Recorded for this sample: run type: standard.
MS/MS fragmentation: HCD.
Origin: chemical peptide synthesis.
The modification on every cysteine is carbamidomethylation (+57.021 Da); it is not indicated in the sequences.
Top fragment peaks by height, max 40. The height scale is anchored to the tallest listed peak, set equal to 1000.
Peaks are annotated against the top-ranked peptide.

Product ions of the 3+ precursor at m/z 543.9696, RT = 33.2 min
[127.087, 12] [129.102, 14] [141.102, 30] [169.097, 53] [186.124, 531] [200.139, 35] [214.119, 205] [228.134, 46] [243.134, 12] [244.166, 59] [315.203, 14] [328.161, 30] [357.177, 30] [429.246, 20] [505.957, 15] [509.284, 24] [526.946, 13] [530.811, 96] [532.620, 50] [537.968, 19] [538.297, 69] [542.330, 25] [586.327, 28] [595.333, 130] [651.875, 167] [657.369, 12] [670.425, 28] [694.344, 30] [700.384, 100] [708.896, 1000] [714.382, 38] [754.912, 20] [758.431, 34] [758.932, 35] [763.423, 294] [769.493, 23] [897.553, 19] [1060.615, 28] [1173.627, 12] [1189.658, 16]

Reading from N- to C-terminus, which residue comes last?
Lysine (K)

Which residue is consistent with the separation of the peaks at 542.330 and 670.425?
A difference of 128.095 is observed; it matches lysine (K), residue mass 128.095.

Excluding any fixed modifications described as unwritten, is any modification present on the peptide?
Negative.

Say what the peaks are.
m/z 244.166: y2 +PK
m/z 315.203: y3 +A
m/z 429.246: y4 +N
m/z 542.330: y5 +I
m/z 670.425: y6 +K
m/z 769.493: y7 +V
m/z 897.553: y8 +Q
m/z 1060.615: y9 +Y
m/z 530.811: y9^2
m/z 1189.658: y10 +E
m/z 595.333: y10^2
m/z 651.875: y11^2 +L
m/z 708.896: y12^2 +N
m/z 758.431: y13^2 +V
m/z 505.957: y13^3
m/z 214.119: b2 +NV
m/z 328.161: b3 +N
m/z 129.102: y1-H2O
m/z 586.327: y10-H2O^2
m/z 700.384: y12-NH3^2
m/z 186.124: a2
m/z 537.968: precursor-H2O^3
m/z 538.297: precursor-NH3^3
m/z 141.102: int AP-CO
m/z 169.097: int AP
m/z 200.139: int NL-CO
m/z 228.134: int NL
m/z 243.134: int LE
m/z 357.177: int NLE
m/z 758.932: y13^2+i

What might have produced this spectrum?
NVNLEYQVKINAPK (99%)